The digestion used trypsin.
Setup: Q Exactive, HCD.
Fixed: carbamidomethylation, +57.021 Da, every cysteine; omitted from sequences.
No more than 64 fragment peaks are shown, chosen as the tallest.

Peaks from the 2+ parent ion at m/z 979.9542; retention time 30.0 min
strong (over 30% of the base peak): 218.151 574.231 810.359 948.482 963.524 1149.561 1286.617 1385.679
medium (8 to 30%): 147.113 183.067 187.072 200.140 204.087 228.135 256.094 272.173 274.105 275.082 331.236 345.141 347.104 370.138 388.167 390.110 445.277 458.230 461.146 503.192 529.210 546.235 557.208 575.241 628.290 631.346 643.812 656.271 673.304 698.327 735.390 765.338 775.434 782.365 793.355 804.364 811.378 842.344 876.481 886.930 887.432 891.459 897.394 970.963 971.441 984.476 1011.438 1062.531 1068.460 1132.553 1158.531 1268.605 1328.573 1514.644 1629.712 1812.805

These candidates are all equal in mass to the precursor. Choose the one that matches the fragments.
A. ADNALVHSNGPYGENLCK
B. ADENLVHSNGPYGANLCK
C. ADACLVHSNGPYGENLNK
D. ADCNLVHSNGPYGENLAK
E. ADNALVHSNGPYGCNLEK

Which one? D, ADCNLVHSNGPYGENLAK. b and y ions that find a matching peak: 4 for A, 4 for B, 4 for C, 25 for D and 4 for E.

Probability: 0.99
Marked peaks:
147.113 → y1
187.072 → b2
200.140 → y2-18
218.151 → y2
228.135 → int(NL)
275.082 → int(CN)
331.236 → y3
347.104 → b3
388.167 → int(CNL)
390.110 → int(DCN)
445.277 → y4
461.146 → b4
503.192 → int(DCNL)
546.235 → a5
557.208 → b5-17
574.231 → b5
631.346 → y6
643.812 → y12^2+
656.271 → b6-17
673.304 → b6
782.365 → a7
810.359 → b7
886.930 → y16^2+
887.432 → y16^2+ isotope
891.459 → y8
897.394 → b8
948.482 → y9
970.963 → precursor-18^2+
971.441 → precursor-17^2+
1011.438 → b9
1062.531 → y10
1068.460 → b10
1149.561 → y11
1268.605 → y12-18
1286.617 → y12
1328.573 → b12
1385.679 → y13
1514.644 → b14
1812.805 → b17